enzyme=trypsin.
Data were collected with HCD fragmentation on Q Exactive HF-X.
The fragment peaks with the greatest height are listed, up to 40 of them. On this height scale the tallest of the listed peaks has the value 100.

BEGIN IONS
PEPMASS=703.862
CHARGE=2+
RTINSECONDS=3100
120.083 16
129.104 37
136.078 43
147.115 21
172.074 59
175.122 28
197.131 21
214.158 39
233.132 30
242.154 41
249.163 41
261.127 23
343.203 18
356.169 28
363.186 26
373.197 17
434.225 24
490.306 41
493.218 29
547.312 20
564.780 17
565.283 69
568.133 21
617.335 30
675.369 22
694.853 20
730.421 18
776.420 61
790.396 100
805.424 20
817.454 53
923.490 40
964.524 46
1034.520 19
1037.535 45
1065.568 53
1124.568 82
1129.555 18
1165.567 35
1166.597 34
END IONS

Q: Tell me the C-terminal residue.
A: The residue is arginine (R).

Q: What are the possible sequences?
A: QIMMIPQNEFR
Probability: 99%

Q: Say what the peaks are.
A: 175.122 = y1; 565.283 = y4; 790.396 = y6; 1034.520 = y8; 1165.567 = y9; 242.154 = b2; 373.197 = b3; 356.169 = b3-NH3; 214.158 = a2; 694.853 = parent-H2O^2+; 120.083 = Imm-F

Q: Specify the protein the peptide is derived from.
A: Nuclease SbcCD subunit C (BTBSAS_190030, A0A2X0S0K7, Brochothrix thermosphacta), residues 152 to 162 (shared; other genes: 1).

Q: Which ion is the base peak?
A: The ion y6 gives the peak at m/z 790.396; it corresponds to the last 6 residues (PQNEFR), charge 1+.